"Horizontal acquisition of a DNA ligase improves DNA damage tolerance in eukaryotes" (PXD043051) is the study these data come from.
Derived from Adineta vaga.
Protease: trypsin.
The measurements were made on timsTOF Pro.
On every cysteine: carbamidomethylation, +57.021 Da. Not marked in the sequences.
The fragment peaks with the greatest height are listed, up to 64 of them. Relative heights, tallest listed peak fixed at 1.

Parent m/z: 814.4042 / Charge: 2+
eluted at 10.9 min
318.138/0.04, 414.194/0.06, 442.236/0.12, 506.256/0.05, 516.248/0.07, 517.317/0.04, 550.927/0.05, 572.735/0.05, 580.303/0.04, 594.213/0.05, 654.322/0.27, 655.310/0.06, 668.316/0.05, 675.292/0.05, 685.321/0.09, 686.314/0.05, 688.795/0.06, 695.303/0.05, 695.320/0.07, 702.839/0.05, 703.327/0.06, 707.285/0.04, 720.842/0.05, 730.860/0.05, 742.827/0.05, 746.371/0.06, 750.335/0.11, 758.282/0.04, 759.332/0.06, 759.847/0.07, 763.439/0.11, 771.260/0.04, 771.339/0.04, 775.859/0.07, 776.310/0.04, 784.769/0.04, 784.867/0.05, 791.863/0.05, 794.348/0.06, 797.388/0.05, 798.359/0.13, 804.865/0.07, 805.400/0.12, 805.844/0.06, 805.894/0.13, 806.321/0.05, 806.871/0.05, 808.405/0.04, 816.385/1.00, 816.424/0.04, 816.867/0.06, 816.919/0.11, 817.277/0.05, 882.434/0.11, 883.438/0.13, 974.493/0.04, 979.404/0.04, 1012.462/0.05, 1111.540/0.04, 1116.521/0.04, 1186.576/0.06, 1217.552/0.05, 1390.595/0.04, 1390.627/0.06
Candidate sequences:
* AVRDPDLDEQEGKR, probability 0.60
Precursor neutral mass: 1626.794 Da
Annotated peaks: 442.236 (b4); 654.322 (b6); 720.842 (y12-17^2); 805.400 (precursor-18^2); 805.894 (precursor-17^2); 882.434 (b8); 974.493 (y8); 1186.576 (y10)